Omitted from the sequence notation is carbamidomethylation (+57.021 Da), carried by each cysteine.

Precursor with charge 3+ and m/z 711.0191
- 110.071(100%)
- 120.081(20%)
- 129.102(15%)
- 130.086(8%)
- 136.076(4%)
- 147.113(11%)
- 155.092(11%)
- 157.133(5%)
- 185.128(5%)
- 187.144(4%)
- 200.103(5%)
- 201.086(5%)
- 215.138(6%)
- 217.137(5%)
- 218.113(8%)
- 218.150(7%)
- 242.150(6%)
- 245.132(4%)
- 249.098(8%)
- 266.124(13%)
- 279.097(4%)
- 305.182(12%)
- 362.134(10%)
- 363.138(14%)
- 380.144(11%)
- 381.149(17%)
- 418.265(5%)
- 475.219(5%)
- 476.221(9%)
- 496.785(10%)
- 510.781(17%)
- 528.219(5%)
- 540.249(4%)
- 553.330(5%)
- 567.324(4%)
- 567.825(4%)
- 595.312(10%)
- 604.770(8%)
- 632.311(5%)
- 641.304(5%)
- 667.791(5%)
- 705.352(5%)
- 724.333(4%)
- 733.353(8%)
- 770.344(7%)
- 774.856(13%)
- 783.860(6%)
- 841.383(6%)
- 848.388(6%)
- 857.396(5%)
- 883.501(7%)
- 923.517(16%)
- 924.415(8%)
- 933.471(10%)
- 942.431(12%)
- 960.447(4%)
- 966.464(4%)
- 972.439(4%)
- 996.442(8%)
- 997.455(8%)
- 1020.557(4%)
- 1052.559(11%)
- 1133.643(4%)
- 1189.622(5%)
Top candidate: HQDFIEATHEGSLTFLSAK, probability 0.99
Formula: C95H143N25O31
Theoretical neutral mass: 2130.0382 Da
Precursor error: -1.3 ppm
Matched intensity: 67%
Backbone bonds with an ion: 14 of 18
Precursor neutral mass: 2130.035 Da
Order not fixed by the main ion series: H1-Q2, G11-T14
Labelled peaks: H immonium = 110.071; F immonium = 120.081; b3 = 381.149; y9 = 923.517; y1-H2O = 129.102; b3-H2O = 363.138; b2 = 266.124; b14-H2O++ = 774.856; y3 = 305.182; b8 = 942.431; y1 = 147.113; y10 = 1052.559; y17++ = 933.471; y11++ = 595.312; y1-NH3 = 130.086; b2-NH3 = 249.098; b8-H2O = 924.415; b10++ = 604.770; y2 = 218.150; b6 = 770.344; b14++ = 783.860; internal LT = 215.138; b7 = 841.383; b15-H2O++ = 848.388; y4 = 418.265; b12-H2O++ = 667.791; b4 = 528.219; internal EA = 201.086; b5 = 641.304; b15++ = 857.396; y11 = 1189.622; b13-H2O++ = 724.333; internal LT-CO = 187.144; b9++ = 540.249

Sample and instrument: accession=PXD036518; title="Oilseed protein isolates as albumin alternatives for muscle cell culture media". The sample: organism: Glycine max; material: soybean protein isolate; extract: alkaline extraction, acid precipitation, soluble at pH 7.2, ultrafiltration 3 kDa. The sample was digested using trypsin. Acquisition details: instrument Orbitrap Exploris 480, fragmentation HCD.